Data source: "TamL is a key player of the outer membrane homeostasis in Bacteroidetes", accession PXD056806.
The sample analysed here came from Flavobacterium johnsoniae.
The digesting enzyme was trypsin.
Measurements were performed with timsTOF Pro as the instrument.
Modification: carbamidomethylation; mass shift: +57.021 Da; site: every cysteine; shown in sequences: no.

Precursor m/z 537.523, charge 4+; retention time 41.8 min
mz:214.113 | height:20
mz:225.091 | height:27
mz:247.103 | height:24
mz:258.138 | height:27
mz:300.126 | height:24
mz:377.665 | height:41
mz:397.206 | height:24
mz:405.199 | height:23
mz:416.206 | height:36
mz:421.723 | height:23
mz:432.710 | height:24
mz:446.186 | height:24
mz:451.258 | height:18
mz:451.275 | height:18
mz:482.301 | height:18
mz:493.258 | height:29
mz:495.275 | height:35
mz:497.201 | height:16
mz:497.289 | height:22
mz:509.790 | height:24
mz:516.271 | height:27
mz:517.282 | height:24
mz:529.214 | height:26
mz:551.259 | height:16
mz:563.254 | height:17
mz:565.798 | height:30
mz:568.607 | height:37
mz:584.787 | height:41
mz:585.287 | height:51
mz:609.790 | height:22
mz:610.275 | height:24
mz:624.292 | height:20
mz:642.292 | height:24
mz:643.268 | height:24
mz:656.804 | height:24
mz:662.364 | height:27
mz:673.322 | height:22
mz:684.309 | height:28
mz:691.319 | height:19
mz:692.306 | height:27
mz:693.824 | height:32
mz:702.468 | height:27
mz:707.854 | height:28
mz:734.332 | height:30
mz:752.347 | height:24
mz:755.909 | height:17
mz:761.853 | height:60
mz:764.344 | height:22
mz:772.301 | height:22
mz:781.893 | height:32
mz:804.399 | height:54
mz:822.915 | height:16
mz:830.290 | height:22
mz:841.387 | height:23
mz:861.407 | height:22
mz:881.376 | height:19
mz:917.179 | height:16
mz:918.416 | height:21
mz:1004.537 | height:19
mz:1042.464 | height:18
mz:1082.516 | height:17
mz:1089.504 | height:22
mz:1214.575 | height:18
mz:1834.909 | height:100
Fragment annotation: 405.199 is y3; 918.416 is y8; 584.787 is y10(2+); 861.407 is y15(2+); 1834.909 is y16; 684.309 is y12-17(2+); 752.347 is y13-18(2+); 585.287 is y10(2+)+i
Possible peptides:
  VNVISIHSEHINADNVEEK, probability 90%
PTMs: none
Formula: C91H147N27O33
Explained intensity: 18%
Bonds covered: 5 of 18
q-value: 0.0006
Protein: CTP synthase (pyrG, A5FHA4)
Position in protein: 327-345
Measured neutral mass: 2146.063 Da